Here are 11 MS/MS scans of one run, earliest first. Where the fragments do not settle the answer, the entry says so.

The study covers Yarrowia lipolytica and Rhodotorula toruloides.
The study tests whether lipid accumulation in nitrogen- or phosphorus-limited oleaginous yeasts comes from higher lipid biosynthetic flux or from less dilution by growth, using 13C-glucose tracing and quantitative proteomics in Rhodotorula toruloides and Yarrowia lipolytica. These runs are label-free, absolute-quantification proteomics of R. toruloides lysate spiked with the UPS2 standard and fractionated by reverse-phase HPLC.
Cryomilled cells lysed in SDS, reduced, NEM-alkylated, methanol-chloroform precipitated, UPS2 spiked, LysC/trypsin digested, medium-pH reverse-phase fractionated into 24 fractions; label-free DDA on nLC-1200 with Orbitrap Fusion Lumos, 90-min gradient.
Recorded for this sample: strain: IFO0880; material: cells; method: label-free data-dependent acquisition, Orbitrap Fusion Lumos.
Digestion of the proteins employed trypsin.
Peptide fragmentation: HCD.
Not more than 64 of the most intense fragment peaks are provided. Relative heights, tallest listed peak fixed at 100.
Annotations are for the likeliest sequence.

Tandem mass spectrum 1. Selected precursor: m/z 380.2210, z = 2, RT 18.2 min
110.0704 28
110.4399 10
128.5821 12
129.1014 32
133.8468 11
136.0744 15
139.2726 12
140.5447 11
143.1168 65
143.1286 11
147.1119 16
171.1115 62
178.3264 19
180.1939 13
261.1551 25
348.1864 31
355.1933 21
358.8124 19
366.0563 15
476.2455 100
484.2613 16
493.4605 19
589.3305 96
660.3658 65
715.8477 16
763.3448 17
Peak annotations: 476.2455 -> y6; 589.3305 -> y7; 143.1168 -> a2; 660.3658 -> y8; 171.1115 -> b2; 129.1014 -> y1-H2O; 348.1864 -> y4; 261.1551 -> y3; 147.1119 -> y1
Shortlist:
1. VAIGASGGK [99%]
PTMs: none
Error: -1.6 ppm

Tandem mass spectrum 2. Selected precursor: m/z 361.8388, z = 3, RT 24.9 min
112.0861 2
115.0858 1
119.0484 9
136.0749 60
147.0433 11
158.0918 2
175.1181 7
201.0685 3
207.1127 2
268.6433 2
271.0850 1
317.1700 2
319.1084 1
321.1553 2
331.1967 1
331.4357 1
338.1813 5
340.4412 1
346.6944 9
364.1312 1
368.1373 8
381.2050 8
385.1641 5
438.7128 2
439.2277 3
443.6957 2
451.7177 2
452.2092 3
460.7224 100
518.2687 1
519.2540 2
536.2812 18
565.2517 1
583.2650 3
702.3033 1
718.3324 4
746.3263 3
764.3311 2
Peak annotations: 460.7224 -> y6++; 136.0749 -> immonium Y; 536.2812 -> y4; 346.6944 -> y5++; 175.1181 -> y1; 385.1641 -> internal C[+125.0477]R; 338.1813 -> y2; 718.3324 -> a5; 746.3263 -> b5; 452.2092 -> y6-NH3++; 439.2277 -> y3; 583.2650 -> internal C[+125.0477]RPT; 268.6433 -> y4++; 158.0918 -> y1-NH3; 112.0861 -> immonium R-NH3; 321.1553 -> y2-NH3; 451.7177 -> y6-H2O++; 519.2540 -> y4-NH3; 364.1312 -> a2; 518.2687 -> y4-H2O
Shortlist:
1. YC[+125.0477]RPTYR [99%]
PTMs: N-ethylmaleimide on C2
Error: -2.0 ppm

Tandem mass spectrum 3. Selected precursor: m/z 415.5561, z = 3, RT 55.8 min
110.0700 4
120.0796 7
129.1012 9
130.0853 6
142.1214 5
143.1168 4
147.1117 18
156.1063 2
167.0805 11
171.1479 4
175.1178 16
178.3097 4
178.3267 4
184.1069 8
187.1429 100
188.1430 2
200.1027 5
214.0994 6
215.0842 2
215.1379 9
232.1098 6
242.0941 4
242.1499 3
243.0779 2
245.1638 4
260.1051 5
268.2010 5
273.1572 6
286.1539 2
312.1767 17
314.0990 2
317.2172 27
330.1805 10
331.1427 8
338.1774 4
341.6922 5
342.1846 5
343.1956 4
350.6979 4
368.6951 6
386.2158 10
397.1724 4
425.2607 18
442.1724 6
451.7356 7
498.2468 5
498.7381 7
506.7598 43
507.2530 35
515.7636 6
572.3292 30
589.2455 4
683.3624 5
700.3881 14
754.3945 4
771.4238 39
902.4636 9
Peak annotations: 187.1429 -> a2; 771.4238 -> y6; 507.2530 -> y8-NH3++; 572.3292 -> y4; 425.2607 -> y3; 312.1767 -> y2; 175.1178 -> y1; 700.3881 -> y5; 386.2158 -> y6++; 215.1379 -> b2; 902.4636 -> y7; 331.1427 -> internal QMA; 120.0796 -> immonium F; 451.7356 -> y7++; 515.7636 -> y8++; 232.1098 -> internal QM-CO; 260.1051 -> internal QM; 200.1027 -> internal AQ; 342.1846 -> y5-NH3++; 683.3624 -> y5-NH3; 350.6979 -> y5++; 754.3945 -> y6-NH3; 343.1956 -> b3; 110.0700 -> immonium H; 242.1499 -> internal IQ
Shortlist:
1. TIQMAQFLHR [99%]
PTMs: none
Error: -2.5 ppm

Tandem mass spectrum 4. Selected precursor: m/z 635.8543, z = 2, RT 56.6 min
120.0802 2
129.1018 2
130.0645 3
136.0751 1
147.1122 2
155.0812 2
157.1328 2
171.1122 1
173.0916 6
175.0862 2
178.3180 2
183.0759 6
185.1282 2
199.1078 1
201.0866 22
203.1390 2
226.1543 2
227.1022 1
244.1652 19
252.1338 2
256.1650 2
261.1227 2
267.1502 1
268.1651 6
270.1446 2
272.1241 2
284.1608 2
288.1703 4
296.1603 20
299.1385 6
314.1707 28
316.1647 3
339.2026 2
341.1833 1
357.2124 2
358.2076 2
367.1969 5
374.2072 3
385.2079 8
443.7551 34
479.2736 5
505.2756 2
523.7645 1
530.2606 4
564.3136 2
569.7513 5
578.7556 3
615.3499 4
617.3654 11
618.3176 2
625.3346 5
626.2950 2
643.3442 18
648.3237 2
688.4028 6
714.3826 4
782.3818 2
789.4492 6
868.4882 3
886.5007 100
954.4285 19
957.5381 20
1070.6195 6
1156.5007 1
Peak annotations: 886.5007 -> y8; 443.7551 -> y8++; 314.1707 -> b3; 201.0866 -> b2; 957.5381 -> y9; 296.1603 -> b3-H2O; 244.1652 -> y2; 643.3442 -> internal PTAPYI; 617.3654 -> y5; 385.2079 -> b4; 173.0916 -> a2; 789.4492 -> y7; 183.0759 -> b2-H2O; 688.4028 -> y6; 1070.6195 -> y10; 367.1969 -> b4-H2O; 479.2736 -> y9++; 530.2606 -> internal PTAPY; 374.2072 -> internal PYI; 868.4882 -> y8-H2O; 226.1543 -> y2-H2O; 357.2124 -> a4; 270.1446 -> internal APT; 147.1122 -> y1; 185.1282 -> internal AL; 252.1338 -> internal APT-H2O; 129.1018 -> y1-H2O; 256.1650 -> internal ALA; 261.1227 -> internal PY; 157.1328 -> internal AL-CO; 341.1833 -> internal APTA; 199.1078 -> internal PT; 136.0751 -> immonium Y; 171.1122 -> internal PT-CO
Shortlist:
1. EALAPTAPYIPK [99%]
PTMs: none
Error: -2.2 ppm

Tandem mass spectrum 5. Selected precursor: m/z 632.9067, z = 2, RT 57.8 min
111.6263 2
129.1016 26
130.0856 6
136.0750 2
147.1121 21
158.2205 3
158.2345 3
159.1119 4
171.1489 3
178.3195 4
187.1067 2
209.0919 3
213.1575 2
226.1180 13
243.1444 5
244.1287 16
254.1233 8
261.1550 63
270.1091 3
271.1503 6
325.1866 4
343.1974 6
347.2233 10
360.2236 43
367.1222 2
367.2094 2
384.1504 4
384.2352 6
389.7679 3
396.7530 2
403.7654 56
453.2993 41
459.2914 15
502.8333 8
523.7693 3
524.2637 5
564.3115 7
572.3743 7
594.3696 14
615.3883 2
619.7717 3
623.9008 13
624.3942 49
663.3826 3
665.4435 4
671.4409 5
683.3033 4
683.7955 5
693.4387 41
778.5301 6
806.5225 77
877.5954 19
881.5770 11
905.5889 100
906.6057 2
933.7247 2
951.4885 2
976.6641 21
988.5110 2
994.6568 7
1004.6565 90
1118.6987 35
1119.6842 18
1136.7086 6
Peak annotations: 905.5889 -> b8; 1004.6565 -> b9; 806.5225 -> b7; 261.1550 -> y2; 403.7654 -> b7++; 624.3942 -> precursor-NH3++; 360.2236 -> y3; 453.2993 -> b8++; 693.4387 -> b6; 1118.6987 -> b10; 129.1016 -> y1-H2O; 147.1121 -> y1; 976.6641 -> a9; 877.5954 -> a8; 244.1287 -> y2-NH3; 459.2914 -> y4; 594.3696 -> b5; 623.9008 -> precursor-H2O++; 881.5770 -> y8; 347.2233 -> b6++; 254.1233 -> b2-NH3; 502.8333 -> b9++; 994.6568 -> y9; 572.3743 -> y5; 130.0856 -> y1-NH3; 343.1974 -> y3-NH3; 778.5301 -> a7; 384.2352 -> b3; 271.1503 -> b2; 671.4409 -> y6; 243.1444 -> y2-H2O; 665.4435 -> a6; 367.2094 -> b3-NH3; 213.1575 -> internal IV
Shortlist:
1. NRIPIVLVVNK [99%]
PTMs: none
Error: -3.0 ppm

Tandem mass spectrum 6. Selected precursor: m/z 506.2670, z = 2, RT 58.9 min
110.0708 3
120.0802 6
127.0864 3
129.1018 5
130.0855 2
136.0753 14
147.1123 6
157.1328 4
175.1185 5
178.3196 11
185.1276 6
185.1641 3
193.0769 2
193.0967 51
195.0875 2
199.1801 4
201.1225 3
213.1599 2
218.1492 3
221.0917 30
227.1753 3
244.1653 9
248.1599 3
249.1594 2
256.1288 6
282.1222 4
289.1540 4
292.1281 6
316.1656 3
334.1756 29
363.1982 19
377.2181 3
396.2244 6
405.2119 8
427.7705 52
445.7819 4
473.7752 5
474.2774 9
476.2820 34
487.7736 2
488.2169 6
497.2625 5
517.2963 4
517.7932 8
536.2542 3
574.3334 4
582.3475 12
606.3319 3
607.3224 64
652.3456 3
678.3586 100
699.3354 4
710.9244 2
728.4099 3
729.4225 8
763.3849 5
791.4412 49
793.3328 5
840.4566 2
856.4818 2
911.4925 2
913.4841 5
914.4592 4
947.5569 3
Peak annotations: 678.3586 -> y6; 607.3224 -> y5; 193.0967 -> a2; 791.4412 -> y7; 476.2820 -> y4; 221.0917 -> b2; 334.1756 -> b3; 363.1982 -> y3; 136.0753 -> immonium Y; 405.2119 -> b4; 185.1276 -> internal LA; 396.2244 -> y7++; 497.2625 -> precursor-H2O++; 175.1185 -> y1; 157.1328 -> internal LA-CO; 201.1225 -> internal LS; 316.1656 -> b3-H2O; 536.2542 -> b5; 377.2181 -> a4
Shortlist:
1. GYLAMLSTR [99%]
PTMs: none
Error: -2.4 ppm

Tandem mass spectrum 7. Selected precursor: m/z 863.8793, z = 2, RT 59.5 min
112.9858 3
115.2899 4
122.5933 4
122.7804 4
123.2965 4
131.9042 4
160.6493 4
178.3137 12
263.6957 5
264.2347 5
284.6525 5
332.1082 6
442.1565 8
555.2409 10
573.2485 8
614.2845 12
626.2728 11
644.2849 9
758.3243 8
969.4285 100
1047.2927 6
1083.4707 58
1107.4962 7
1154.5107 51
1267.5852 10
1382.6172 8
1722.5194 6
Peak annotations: 969.4285 -> y7; 1083.4707 -> y8; 1154.5107 -> y9; 614.2845 -> y4; 626.2728 -> b7-H2O; 555.2409 -> b6-H2O; 1267.5852 -> y10; 644.2849 -> b7; 1382.6172 -> y11; 758.3243 -> b8; 442.1565 -> b5-H2O; 573.2485 -> b6; 332.1082 -> internal TDD
Shortlist:
1. GATDDLANPEEFEYR [90%]
PTMs: none
Error: -2.4 ppm

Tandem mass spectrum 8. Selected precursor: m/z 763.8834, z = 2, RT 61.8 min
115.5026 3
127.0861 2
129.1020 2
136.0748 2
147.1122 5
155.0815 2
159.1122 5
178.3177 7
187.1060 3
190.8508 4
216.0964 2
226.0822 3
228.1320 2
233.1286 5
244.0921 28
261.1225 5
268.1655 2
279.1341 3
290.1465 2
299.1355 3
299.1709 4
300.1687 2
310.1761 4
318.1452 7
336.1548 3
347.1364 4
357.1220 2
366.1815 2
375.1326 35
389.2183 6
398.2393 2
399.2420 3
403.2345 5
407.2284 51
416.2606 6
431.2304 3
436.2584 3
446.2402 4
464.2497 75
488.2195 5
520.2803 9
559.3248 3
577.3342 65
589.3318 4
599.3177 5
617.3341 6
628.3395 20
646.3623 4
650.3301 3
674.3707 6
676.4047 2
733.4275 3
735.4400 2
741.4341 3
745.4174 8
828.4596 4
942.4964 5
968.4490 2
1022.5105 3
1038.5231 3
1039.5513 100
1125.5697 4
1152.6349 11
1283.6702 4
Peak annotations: 1039.5513 -> y9; 375.1326 -> b3; 244.0921 -> b2; 628.3395 -> y5; 1152.6349 -> y10; 520.2803 -> y9++; 416.2606 -> y3; 488.2195 -> b4; 942.4964 -> y8; 828.4596 -> y7; 1283.6702 -> y11; 347.1364 -> a3; 299.1355 -> internal PNS; 226.0822 -> b2-H2O; 216.0964 -> a2; 357.1220 -> b3-H2O
Shortlist:
1. NEMLPNSIPDIQR [99%]
PTMs: none
Error: -2.4 ppm

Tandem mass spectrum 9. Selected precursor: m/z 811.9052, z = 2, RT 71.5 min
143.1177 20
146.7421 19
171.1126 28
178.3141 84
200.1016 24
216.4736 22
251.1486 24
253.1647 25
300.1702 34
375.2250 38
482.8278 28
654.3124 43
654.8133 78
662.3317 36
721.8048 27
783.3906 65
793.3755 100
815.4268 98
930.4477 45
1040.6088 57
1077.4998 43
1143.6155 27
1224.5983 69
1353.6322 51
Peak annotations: 815.4268 -> y8; 1224.5983 -> y11; 1353.6322 -> y12; 930.4477 -> y9; 1077.4998 -> y10; 171.1126 -> b2; 143.1177 -> a2
Shortlist:
1. VAVEFFDPASDVQAK [90%]
PTMs: none
Error: -1.8 ppm

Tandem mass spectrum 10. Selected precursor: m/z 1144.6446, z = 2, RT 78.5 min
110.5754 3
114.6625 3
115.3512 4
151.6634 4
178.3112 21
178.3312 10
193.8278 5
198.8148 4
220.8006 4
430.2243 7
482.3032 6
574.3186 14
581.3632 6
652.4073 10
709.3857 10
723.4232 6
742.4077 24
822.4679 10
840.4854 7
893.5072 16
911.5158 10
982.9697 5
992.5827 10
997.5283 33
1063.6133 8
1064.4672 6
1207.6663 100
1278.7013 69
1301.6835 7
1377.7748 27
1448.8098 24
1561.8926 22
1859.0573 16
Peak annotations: 1207.6663 -> y13; 1278.7013 -> y14; 997.5283 -> y11; 1377.7748 -> y15; 1448.8098 -> y16; 742.4077 -> y8; 1561.8926 -> y17; 1859.0573 -> y20; 893.5072 -> b10-H2O; 574.3186 -> y6; 911.5158 -> b10; 822.4679 -> b9-H2O; 709.3857 -> b8-H2O; 992.5827 -> b11-H2O; 1063.6133 -> b12-H2O; 840.4854 -> b9; 430.2243 -> b5; 581.3632 -> internal PTVLAV
Shortlist:
1. ASTVAPTVLAVAPLPSAPAPSSVGK [90%]
PTMs: none
Error: -1.8 ppm

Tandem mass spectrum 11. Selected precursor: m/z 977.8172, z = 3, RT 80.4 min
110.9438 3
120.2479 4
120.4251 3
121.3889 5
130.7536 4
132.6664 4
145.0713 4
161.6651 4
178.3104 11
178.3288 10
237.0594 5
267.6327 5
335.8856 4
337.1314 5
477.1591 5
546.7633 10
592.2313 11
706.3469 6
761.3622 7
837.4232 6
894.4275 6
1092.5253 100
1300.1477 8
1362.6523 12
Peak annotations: 1092.5253 -> y10; 1362.6523 -> y13; 592.2313 -> b5; 546.7633 -> y10++; 706.3469 -> y6; 837.4232 -> y16++; 894.4275 -> y8
Shortlist:
1. SENNFPSLAALNPTLNGVPTSTTNTSQR [60%]